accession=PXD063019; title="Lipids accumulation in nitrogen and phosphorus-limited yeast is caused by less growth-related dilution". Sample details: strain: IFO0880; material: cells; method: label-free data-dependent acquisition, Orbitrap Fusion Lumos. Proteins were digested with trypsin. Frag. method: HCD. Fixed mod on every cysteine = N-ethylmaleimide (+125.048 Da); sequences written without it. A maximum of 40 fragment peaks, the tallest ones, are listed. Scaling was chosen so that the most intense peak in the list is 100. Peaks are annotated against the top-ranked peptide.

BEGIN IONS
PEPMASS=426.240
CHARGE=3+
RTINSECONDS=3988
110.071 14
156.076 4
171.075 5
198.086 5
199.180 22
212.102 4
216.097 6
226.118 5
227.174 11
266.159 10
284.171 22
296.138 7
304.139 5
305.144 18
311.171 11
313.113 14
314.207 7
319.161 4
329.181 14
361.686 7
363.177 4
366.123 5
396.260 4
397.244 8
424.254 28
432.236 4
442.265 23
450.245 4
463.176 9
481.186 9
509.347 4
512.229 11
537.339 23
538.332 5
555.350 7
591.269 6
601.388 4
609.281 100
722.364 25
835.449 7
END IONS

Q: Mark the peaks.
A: Imm-H = 110.071 | b2-H2O = 198.086 | int(LL-CO) = 199.180 | b2 = 216.097 | int(LL) = 227.174 | y2-H2O = 266.159 | y2 = 284.171 | y4(2+) = 305.144 | b3-H2O = 311.171 | int(SLL) = 314.207 | b3 = 329.181 | y5(2+) = 361.686 | int(CH) = 366.123 | b4-H2O = 424.254 | b4 = 442.265 | int(PCH) = 463.176 | y3 = 512.229 | b5-H2O = 537.339 | b5 = 555.350 | y4-H2O = 591.269 | y4 = 609.281 | y5 = 722.364 | y6 = 835.449

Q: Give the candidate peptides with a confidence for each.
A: QSLLILPCHK
ID confidence: high

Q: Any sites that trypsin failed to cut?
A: Zero missed sites.

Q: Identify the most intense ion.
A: m/z 609.281: y4, the last 4 residues (PCHK), charge 1+.